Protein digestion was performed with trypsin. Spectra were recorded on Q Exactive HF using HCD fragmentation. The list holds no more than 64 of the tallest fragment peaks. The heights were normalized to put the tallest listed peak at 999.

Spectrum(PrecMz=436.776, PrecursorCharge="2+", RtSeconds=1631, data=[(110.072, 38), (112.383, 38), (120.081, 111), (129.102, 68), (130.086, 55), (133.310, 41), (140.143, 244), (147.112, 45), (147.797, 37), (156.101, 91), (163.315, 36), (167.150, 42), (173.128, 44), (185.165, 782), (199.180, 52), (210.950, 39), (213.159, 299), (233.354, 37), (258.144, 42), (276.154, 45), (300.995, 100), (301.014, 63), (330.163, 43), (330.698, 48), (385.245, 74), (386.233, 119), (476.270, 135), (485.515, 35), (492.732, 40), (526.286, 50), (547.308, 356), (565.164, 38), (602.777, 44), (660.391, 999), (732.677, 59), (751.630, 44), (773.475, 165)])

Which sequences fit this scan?
VLLAK(+72.02)EK
Reliability: 0.90

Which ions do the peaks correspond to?
660.391 [y5], 185.165 [a2], 547.308 [y4], 213.159 [b2], 773.475 [y6], 476.270 [y3], 385.245 [LAK(+72.02) internal], 129.102 [y1-H2O], 130.086 [y1-NH3], 330.698 [y5²⁺], 276.154 [y2], 147.112 [y1], 330.163 [K(+72.02)E internal], 258.144 [y2-H2O]

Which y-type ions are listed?
y1, y2, y3, y4, y5 and y6.